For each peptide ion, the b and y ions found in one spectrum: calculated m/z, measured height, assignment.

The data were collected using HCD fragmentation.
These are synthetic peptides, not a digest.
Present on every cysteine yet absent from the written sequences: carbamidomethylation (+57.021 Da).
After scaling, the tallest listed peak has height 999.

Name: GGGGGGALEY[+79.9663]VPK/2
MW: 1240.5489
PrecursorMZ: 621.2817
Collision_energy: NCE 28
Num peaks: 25
115.050 40 b2
147.113 100 y1
172.072 90 b3
229.093 150 b4
244.166 689 y2
286.115 130 b5
343.136 60 b6
343.234 130 y3
414.173 110 b7
414.699 70 y6²⁺
450.217 40 y7²⁺
478.728 20 y8²⁺
507.239 50 y9²⁺
527.257 100 b8
535.750 30 y10²⁺
564.260 90 y11²⁺
586.264 400 y4
656.300 50 b9
715.306 699 y5
828.390 999 y6
899.427 290 y7
956.449 380 y8
998.398 100 b11
1013.470 310 y9
1127.513 20 y11

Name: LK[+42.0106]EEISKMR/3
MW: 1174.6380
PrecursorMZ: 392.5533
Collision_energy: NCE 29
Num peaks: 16
175.119 180 y1
217.631 20 y3²⁺
261.147 80 y4²⁺
284.197 270 b2
306.159 270 y2
317.689 100 y5²⁺
382.210 90 y6²⁺
413.239 150 b3
434.254 270 y3
446.731 240 y7²⁺
521.286 999 y4
531.784 889 y8²⁺
542.282 150 b4
634.370 410 y5
763.413 519 y6
892.456 240 y7

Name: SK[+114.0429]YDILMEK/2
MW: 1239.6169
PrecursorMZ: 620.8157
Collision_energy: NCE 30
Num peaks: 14
147.113 190 y1
276.155 170 y2
330.177 160 b2
407.196 260 y3
493.241 100 b3
520.280 180 y4
577.300 90 y8²⁺
633.364 130 y5
721.352 70 b5
748.391 240 y6
834.436 70 b6
911.454 999 y7
965.476 60 b7
1094.519 40 b8

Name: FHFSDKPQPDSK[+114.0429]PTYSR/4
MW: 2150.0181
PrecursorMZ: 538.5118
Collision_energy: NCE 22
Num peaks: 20
262.151 30 y2
285.135 160 b2
312.161 250 y5²⁺
425.214 80 y3
432.203 30 b3
476.746 30 y7²⁺
494.238 10 b8²⁺
510.244 330 b12³⁺
526.262 70 y4
534.259 999 y8²⁺
542.595 70 b13³⁺
573.948 30 y14³⁺
576.278 70 b14³⁺
582.786 20 y9²⁺
600.278 60 b10²⁺
622.971 190 y15³⁺
623.315 749 y5
630.632 20 b15³⁺
643.794 70 b11²⁺
764.863 130 b12²⁺

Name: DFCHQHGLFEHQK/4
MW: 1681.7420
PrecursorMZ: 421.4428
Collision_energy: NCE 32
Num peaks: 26
147.113 430 y1
206.619 210 y3²⁺
263.103 180 b2
275.171 390 y2
332.507 120 y8³⁺
344.674 210 y5²⁺
375.193 80 y9³⁺
401.216 120 y6²⁺
412.230 929 y3
420.879 320 y10³⁺
423.133 20 b3
429.727 190 y7²⁺
441.669 410 b7²⁺
474.223 480 y11³⁺
498.211 90 b8²⁺
498.257 170 y8²⁺
541.273 470 y4
562.286 30 y9²⁺
630.815 180 y10²⁺
636.267 30 b10²⁺
688.341 999 y5
710.831 30 y11²⁺
801.425 210 y6
858.447 370 y7
882.331 50 b7
995.506 70 y8

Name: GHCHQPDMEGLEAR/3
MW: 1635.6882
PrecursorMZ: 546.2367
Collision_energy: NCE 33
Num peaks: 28
175.119 250 y1
178.063 160 b3²⁺
195.088 460 b2
246.156 509 y2
246.592 30 b4²⁺
310.622 539 b5²⁺
355.118 200 b3
359.148 40 b6²⁺
375.199 210 y3
416.661 819 b7²⁺
482.182 180 b8²⁺
488.283 130 y4
492.177 310 b4
509.237 330 y9²⁺
545.304 999 y5
546.703 80 b9²⁺
575.214 110 b10²⁺
620.236 529 b5
631.756 30 b11²⁺
674.347 649 y6
721.811 90 y12²⁺
805.387 629 y7
832.315 110 b7
920.414 260 y8
963.356 50 b8
1017.467 609 y9
1092.399 20 b9
1145.526 40 y10